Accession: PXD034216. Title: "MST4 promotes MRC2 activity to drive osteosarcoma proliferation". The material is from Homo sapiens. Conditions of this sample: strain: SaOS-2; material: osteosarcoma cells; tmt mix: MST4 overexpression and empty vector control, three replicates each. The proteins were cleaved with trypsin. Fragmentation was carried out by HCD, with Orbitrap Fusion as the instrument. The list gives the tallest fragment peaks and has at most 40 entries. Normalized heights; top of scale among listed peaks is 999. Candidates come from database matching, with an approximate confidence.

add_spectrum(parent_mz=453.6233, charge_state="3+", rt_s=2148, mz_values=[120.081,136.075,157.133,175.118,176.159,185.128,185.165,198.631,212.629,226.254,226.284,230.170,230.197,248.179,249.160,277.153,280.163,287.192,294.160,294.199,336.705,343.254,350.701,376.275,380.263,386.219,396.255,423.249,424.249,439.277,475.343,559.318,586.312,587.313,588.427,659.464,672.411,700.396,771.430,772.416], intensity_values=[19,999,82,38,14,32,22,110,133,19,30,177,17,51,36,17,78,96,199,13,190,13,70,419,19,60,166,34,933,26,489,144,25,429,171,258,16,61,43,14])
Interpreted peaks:
- 376.275: y1
- 475.343: y2
- 588.427: y3
- 659.464: y4
- 287.192: b1
- 424.249: b2
- 212.629: b2++
- 587.313: b3
- 294.160: b3++
- 700.396: b4
- 350.701: b4++
- 771.430: b5
- 386.219: b5++
- 396.255: a2
- 559.318: a3
- 157.133: int. IA-CO
- 185.128: int. IA
- 249.160: int. YI-CO
- 277.153: int. YI
- 136.075: Y immonium
- 230.170: intact tag
Assignment: (+229.16)-GHYIAIVK(+229.16), probability 0.99
PTMs: a TMT 6/10/11-plex tag on the N-terminus and a TMT 6/10/11-plex tag on K8 | Molecular formula: C59[13C]8H109N13[15N]2O14 | Calculated monoisotopic mass: 1357.8488 Da | Precursor error: -0.5 ppm | Intensity explained: 87% | Bond coverage: 7 of 7 | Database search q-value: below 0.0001 | Protein match: Ubiquitin carboxyl-terminal hydrolase 12 (USP12, O75317) | Observed mass: 1357.848 Da | Order taken from the database: none